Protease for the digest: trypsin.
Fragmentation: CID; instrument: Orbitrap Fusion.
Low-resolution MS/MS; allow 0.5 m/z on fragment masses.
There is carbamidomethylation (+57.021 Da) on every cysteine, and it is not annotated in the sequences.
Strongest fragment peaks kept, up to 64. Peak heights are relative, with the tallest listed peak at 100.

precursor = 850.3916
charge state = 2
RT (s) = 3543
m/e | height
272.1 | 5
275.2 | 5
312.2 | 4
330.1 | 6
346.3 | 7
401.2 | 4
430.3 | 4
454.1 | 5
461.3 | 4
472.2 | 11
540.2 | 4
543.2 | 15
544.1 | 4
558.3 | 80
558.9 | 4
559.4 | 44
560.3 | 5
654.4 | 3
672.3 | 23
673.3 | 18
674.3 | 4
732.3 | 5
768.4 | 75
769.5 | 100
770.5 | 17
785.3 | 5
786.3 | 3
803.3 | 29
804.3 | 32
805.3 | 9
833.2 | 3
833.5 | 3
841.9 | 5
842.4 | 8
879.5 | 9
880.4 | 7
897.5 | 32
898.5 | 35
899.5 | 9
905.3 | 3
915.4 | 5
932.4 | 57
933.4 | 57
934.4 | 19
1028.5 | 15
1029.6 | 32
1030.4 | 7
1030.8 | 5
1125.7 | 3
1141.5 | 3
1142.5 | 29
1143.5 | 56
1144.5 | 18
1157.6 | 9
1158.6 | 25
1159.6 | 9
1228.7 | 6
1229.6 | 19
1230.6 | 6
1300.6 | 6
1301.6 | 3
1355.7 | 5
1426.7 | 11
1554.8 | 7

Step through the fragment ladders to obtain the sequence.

With m/z 850.3916 and charge 2+, the precursor has a neutral mass of 1698.769 Da.

The y series goes from the C-terminus, and its starting value is water plus a proton (19.018):
y2 275.2: +256.2 = perhaps K/Q + K/Q
y3 346.3: +71.1 = A
y4 461.3: +115.0 = D
y5 558.3: +97.0 = P
y7 768.4: +210.1 = a mass that would fit L/I + P
y8 897.5: +129.1 = E
y9 1028.5: +131.0 = M
y10 1157.6: +129.1 = E
y11 1228.7: +71.1 = A
Final y -> MH+: 471.1 = an unread stretch

b ions read from the N-terminal end; the starting point is a proton (1.007):
b(n) 272.1: +271.1 = a mass that would fit D + R
b(n) 401.2: +129.1 = E
b(n) 472.2: +71.0 = A
b(n) 543.2: +71.0 = A
b(n) 672.3: +129.1 = E
b(n) 803.3: +131.0 = M
b(n) 932.4: +129.1 = E
b(n) 1029.6: +97.2 = P
b(n) 1142.5: +112.9 = L/I

Combined: [gap 271.1]EAAEMEPLPDA[gap 256.2]. These steps give only the mass of each gap. L is written for L/I.

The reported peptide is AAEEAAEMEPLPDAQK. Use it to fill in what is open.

271.1: AAE, 271.117 by calculation
256.2: QK, 256.154 by calculation
The whole peptide comes to 1698.777 Da, against 1698.769 measured.

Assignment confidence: very high, 99%
Marked peaks: 272.1 = b3, 275.2 = y2, 346.3 = y3, 401.2 = b4, 454.1 = b5-H2O, 461.3 = y4, 472.2 = b5, 540.2 = y5-H2O, 543.2 = b6, 544.1 = b6 13C, 558.3 = y5, 672.3 = b7, 768.4 = y7, 785.3 = b8-H2O, 803.3 = b8, 879.5 = y8-H2O, 897.5 = y8, 932.4 = b9, 1028.5 = y9, 1029.6 = b10, 1030.4 = b10 13C, 1142.5 = b11, 1157.6 = y10, 1228.7 = y11